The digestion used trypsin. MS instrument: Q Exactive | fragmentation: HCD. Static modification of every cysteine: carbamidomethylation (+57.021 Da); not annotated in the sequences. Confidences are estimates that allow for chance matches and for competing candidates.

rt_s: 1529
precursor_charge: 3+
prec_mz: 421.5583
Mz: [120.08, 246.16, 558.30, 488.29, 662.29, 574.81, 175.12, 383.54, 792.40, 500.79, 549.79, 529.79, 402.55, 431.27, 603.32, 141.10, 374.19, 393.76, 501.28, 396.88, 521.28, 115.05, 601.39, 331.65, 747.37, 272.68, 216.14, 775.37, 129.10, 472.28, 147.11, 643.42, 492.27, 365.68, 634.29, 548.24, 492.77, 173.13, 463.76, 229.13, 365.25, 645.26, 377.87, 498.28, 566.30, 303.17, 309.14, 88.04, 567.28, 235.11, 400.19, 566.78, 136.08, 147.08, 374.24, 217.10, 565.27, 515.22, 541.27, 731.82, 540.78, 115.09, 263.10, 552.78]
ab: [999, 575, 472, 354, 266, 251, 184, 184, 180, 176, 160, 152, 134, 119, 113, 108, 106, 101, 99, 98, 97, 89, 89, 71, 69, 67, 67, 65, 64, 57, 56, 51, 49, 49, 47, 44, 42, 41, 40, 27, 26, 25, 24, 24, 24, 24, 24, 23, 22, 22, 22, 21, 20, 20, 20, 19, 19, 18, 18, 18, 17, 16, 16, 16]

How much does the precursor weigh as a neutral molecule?
The value is 1261.653 Da, the product of (m/z − 1.00728) and 3.

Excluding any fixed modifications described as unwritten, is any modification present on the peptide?
The answer is yes: a diglycine remnant of ubiquitin on K7.

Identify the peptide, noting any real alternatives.
FDRENLK[GG]AR
Estimated probability: 0.99

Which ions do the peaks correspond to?
D immonium at 88.04; F immonium at 120.08; y_1 at 175.12; y_2-17 at 229.13; a_2 at 235.11; y_2 at 246.16; b_2 at 263.10; b_5(2+) at 331.65; REN internal at 400.19; y_3 at 488.29; y_7-17(2+) at 492.27; y_7(2+) at 500.79; DREN internal at 515.22; b_4 at 548.24; y_8-17(2+) at 549.79; y_8(2+) at 558.30; a_5 at 634.29; b_5-17 at 645.26; b_5 at 662.29; a_6 at 747.37; b_6 at 775.37

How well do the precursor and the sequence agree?
The theoretical value, m/z 421.5582, yields a relative error of +0.3 ppm.

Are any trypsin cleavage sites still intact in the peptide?
Number missed: 1, directly after R3.

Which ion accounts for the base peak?
You are looking at F immonium at m/z 120.08, which corresponds to the immonium ion of phenylalanine.

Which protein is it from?
Protein artemis (Dclre1c, Q8K4J0), residues 19 to 27.